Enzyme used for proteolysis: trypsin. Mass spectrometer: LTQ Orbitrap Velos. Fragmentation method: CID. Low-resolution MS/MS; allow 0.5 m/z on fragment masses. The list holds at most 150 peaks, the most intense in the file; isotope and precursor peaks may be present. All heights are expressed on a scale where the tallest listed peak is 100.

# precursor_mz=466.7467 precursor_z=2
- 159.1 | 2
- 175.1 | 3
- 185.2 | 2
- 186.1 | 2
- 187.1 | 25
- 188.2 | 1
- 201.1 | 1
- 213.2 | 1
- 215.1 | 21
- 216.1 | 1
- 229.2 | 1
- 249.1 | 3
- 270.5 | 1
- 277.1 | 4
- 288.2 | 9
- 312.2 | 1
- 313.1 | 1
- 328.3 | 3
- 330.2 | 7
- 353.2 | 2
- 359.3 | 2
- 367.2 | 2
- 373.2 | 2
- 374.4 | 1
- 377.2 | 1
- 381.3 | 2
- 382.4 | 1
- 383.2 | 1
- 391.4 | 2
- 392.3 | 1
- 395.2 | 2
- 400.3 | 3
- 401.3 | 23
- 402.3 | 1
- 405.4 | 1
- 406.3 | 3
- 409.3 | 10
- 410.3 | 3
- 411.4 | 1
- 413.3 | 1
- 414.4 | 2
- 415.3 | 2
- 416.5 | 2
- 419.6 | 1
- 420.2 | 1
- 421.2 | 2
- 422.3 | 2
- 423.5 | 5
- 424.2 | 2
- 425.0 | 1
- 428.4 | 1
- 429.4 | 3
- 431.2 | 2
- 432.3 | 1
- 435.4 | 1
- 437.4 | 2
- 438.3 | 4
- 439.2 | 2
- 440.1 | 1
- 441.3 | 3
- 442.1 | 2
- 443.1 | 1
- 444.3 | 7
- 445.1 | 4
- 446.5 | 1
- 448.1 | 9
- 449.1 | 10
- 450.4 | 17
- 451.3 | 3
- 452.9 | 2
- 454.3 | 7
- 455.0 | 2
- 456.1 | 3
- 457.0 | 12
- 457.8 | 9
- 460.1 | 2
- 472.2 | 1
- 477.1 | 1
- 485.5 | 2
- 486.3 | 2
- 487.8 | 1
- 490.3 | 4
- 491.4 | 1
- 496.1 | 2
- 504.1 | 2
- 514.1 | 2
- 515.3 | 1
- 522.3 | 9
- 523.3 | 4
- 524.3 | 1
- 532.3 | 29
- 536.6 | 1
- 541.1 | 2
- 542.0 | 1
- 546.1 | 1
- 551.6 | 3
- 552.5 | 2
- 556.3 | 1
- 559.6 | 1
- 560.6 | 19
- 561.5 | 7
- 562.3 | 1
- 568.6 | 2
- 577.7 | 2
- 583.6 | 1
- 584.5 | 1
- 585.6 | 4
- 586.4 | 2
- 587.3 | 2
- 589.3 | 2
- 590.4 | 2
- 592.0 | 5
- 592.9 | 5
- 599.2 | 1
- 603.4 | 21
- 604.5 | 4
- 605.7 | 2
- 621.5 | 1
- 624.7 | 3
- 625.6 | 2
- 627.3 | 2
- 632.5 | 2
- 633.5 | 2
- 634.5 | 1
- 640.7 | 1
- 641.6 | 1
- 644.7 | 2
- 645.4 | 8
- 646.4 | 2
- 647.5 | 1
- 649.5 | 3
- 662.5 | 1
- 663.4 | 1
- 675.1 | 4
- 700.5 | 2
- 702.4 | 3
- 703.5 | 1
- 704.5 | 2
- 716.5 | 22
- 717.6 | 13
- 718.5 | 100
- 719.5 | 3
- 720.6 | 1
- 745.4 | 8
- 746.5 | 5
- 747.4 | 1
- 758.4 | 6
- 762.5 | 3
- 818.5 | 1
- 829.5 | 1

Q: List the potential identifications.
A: DVDAMIIR (almost certain, 99%)

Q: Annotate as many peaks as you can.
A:
175.1 y1
288.2 y2
401.3 y3
532.3 y4
603.4 y5
718.5 y6
409.3 y7++
215.1 b2
330.2 b3
645.4 b6
758.4 b7
187.1 a2
402.3 y3 M+1
604.5 y5 M+1
646.4 b6 M+1
719.5 y6 M+1

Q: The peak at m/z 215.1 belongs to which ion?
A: The ion observed at m/z 215.1 is b2. It represents the first 2 residues (DV), charge 1+.

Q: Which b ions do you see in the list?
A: b2, b3, b6 and b7.